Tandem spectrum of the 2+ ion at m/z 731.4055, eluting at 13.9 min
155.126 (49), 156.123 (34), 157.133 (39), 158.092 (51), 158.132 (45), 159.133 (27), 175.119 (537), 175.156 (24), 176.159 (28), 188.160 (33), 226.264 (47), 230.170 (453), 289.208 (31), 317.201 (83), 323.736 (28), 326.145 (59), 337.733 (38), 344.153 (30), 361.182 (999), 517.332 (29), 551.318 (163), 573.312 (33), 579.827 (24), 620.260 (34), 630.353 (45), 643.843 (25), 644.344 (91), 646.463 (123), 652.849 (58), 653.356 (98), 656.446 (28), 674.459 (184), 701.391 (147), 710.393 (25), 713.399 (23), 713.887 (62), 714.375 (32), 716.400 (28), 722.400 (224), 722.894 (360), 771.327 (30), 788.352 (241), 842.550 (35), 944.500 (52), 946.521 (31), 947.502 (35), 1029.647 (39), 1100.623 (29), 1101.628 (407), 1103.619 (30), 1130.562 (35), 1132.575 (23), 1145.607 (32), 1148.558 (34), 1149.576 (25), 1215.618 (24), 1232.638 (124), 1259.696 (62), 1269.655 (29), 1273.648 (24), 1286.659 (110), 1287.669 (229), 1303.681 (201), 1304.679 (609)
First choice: [TMT6plex]-SK[TMT6plex]PAGSDGER 0.99
Mods: a TMT 6/10/11-plex tag on the N-terminus and a TMT 6/10/11-plex tag on K2 | Chemical formula: C55[13C]8H106N16[15N]2O21 | Theoretical neutral mass: 1460.7989 Da | Precursor error: -1.7 ppm | Bonds covered: 6 of 9 | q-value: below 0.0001 | Protein match: Heterogeneous nuclear ribonucleoprotein U-like protein 2 (HNRNPUL2, Q1KMD3) | Residues whose order the peaks leave open: P3-A4, G5-D7
Interpreted peaks: y1 = 175.119, y3 = 361.182, y6 = 620.260, y8 = 788.352, y9 = 1145.607, y9 2+ = 573.312, b1 = 317.201, b2 = 674.459, b4 = 842.550, b7 = 1101.628, b7 2+ = 551.318, b8 2+ = 579.827, b9 2+ = 644.344, y1-NH3 = 158.092, y3-NH3 = 344.153, y8-NH3 = 771.327, b2-H2O = 656.446, a1 = 289.208, a2 = 646.463, parent-H2O 2+ = 722.400, parent-NH3 2+ = 722.894, cleaved tag = 230.170

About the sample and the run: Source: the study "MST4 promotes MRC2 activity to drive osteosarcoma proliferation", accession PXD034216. Sample origin: Homo sapiens. Sample details: strain: SaOS-2; material: osteosarcoma cells; tmt mix: MST4 overexpression and empty vector control, three replicates each. The protease used was trypsin. How were the spectra acquired? On Orbitrap Fusion, using HCD.